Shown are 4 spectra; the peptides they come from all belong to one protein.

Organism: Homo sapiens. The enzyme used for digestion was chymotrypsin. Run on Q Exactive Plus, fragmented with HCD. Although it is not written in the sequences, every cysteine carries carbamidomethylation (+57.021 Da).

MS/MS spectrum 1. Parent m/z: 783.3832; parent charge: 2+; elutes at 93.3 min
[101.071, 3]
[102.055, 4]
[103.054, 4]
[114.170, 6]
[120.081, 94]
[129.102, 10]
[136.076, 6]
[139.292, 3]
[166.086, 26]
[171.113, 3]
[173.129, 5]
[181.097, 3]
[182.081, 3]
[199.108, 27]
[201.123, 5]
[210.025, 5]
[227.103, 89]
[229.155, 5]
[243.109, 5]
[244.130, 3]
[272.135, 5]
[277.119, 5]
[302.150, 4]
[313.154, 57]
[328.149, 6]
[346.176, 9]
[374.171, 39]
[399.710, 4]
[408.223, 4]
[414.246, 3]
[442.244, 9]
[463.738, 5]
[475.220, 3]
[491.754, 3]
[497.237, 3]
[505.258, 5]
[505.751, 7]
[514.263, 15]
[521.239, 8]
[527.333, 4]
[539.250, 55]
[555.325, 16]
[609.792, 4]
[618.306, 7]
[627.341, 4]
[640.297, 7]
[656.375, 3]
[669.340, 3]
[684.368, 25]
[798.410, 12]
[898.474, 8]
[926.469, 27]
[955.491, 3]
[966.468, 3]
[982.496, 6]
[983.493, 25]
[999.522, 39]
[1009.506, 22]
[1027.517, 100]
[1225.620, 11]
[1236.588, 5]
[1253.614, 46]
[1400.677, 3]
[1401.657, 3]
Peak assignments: 166.086 y(1)+ +F | 313.154 y(2)+ +F | 539.250 y(4)+ +PE | 640.297 y(5)+ +T | 272.135 b(2)+ +RD | 442.244 b(4)+ +GL | 555.325 b(5)+ +L | 684.368 b(6)+ +E | 798.410 b(7)+ +N | 399.710 b(7)++ | 926.469 b(8)+ +Q | 463.738 b(8)++ | 1027.517 b(9)+ +T | 514.263 b(9)++ | 1253.614 b(11)+ +PE | 1400.677 b(12)+ +F | 521.239 y(4)-H2O+ | 1009.506 b(9)-H2O+ | 505.258 b(9)-H2O++ | 505.751 b(9)-NH3++ | 1236.588 b(11)-NH3+ | 618.306 b(11)-H2O++ | 414.246 a(4)+ | 527.333 a(5)+ | 656.375 a(6)+ | 898.474 a(8)+ | 999.522 a(9)+ | 1225.620 a(11)+ | 171.113 internal GL | 181.097 internal TP-H2O | 199.108 internal TP | 227.103 internal PE | 243.109 internal NQ | 277.119 internal EF | 328.149 internal TPE | 374.171 internal PEF | 475.220 internal TPEF | 101.071 imm Q | 102.055 imm E | 120.081 imm F
Putative peptide: RDGLLENQTPEFF [99%]

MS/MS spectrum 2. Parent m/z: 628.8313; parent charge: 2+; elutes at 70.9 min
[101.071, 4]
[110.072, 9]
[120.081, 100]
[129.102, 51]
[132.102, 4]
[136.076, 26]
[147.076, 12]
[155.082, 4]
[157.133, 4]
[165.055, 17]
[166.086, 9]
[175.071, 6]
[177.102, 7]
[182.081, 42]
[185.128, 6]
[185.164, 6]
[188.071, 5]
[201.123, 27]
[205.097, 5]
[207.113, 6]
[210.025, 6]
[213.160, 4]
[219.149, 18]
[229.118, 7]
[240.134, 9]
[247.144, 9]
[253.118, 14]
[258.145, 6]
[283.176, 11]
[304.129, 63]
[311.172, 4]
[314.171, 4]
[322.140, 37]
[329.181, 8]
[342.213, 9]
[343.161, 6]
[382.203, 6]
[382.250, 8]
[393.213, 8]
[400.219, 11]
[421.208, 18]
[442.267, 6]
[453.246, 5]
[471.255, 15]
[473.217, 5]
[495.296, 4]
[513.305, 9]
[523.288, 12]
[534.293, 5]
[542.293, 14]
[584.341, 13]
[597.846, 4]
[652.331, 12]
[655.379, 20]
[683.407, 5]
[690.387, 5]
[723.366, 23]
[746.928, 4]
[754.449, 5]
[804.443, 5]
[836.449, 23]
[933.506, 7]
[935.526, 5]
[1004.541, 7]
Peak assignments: 182.081 y(1)+ +Y | 253.118 y(2)+ +A | 523.288 y(5)+ +KAA | 652.331 y(6)+ +E | 723.366 y(7)+ +A | 836.449 y(8)+ +L | 935.526 y(9)+ +V | 175.071 b(2)+ +SS | 322.140 b(3)+ +F | 421.208 b(4)+ +V | 534.293 b(5)+ +L | 933.506 b(9)+ | 1004.541 b(10)+ +A | 304.129 b(3)-H2O+ | 147.076 a(2)+ | 393.213 a(4)+ | 157.133 internal LA-CO | 185.128 internal LA | 185.164 internal VL-CO | 213.160 internal VL | 219.149 internal FV-CO | 240.134 internal EK-H2O | 247.144 internal FV | 258.145 internal EK | 311.172 internal AEK-H2O | 314.171 internal LAE | 329.181 internal AEK | 342.213 internal KAAA | 400.219 internal AEKA | 442.267 internal LAEK | 120.081 imm F | 136.076 imm Y
Putative peptide: SSFVLAEKAAAY [99%]

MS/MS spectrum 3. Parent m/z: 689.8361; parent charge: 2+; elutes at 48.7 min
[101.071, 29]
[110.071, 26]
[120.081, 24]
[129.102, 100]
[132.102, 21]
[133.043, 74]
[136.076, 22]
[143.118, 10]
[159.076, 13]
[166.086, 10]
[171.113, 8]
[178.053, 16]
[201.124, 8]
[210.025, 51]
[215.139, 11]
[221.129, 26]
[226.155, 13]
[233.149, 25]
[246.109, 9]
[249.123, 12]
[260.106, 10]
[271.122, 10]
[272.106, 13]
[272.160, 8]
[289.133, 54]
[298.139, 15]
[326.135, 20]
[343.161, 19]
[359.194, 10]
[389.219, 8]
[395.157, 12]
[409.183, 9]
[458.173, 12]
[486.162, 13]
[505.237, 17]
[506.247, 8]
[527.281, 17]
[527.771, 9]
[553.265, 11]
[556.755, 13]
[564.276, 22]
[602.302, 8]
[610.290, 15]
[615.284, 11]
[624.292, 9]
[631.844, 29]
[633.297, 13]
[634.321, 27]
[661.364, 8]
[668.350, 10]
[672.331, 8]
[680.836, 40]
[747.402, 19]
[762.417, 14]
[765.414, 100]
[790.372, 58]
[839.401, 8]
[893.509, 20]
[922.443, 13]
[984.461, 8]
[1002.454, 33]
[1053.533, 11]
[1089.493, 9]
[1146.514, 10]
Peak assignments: 132.102 y(1)+ +L | 233.149 y(2)+ +T | 668.350 y(6)+ | 765.414 y(7)+ +P | 893.509 y(8)+ +K | 1053.533 y(9)+ +C | 527.281 y(9)++ | 634.321 y(11)++ +DV | 326.135 b(3)+ +(-17.03)-QDV | 486.162 b(4)+ +C | 839.401 b(7)+ +KPK | 1002.454 b(8)+ +Y | 1089.493 b(9)+ +S | 1146.514 b(10)+ +G | 624.292 b(11)++ +T | 215.139 y(2)-H2O+ | 272.160 y(3)-H2O+ | 359.194 y(4)-H2O+ | 747.402 y(7)-H2O+ | 984.461 b(8)-H2O+ | 615.284 b(11)-H2O++ | 298.139 a(3)+ | 458.173 a(4)+ | 680.836 precursor-H2O++ | 246.109 internal SGT | 389.219 internal PKY | 101.071 imm Q | 133.043 imm C(cam) | 136.076 imm Y
Putative peptide: (-17.03)-QDVCKPKYSGTL [99%]

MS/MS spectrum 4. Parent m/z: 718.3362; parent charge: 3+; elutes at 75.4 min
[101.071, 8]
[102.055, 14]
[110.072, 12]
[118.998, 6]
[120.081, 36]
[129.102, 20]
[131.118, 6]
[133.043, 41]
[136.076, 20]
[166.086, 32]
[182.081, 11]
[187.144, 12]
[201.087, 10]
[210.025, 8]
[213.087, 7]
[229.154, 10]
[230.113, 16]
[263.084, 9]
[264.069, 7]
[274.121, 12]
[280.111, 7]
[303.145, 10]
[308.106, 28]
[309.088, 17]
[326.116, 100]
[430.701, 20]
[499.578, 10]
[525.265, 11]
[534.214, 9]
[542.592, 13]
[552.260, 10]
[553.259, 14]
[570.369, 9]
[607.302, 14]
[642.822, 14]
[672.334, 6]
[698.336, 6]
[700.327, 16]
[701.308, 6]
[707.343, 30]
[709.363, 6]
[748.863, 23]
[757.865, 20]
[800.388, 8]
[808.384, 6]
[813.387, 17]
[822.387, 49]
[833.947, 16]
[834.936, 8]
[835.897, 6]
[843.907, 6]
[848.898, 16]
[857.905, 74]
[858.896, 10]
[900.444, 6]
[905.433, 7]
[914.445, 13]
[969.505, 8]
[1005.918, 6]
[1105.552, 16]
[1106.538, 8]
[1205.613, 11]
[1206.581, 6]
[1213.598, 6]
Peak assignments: 166.086 y(1)+ +F | 326.116 y(2)+ +C | 570.369 b(5)+ | 1213.598 b(11)+ | 607.302 b(11)++ | 642.822 b(12)++ +A | 707.343 b(13)++ +E | 757.865 b(14)++ +T | 822.387 b(15)++ +E | 857.905 b(16)++ +A | 914.445 b(17)++ +I | 308.106 y(2)-H2O+ | 698.336 b(13)-H2O++ | 748.863 b(14)-H2O++ | 813.387 b(15)-H2O++ | 848.898 b(16)-H2O++ | 905.433 b(17)-H2O++ | 201.087 internal EA | 274.121 internal IC | 102.055 imm E | 120.081 imm F | 133.043 imm C(cam)
Putative peptide: RAKLTPGCEAEAETEAICF [99%]

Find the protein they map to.
Fatty acid synthase (FASN, P49327).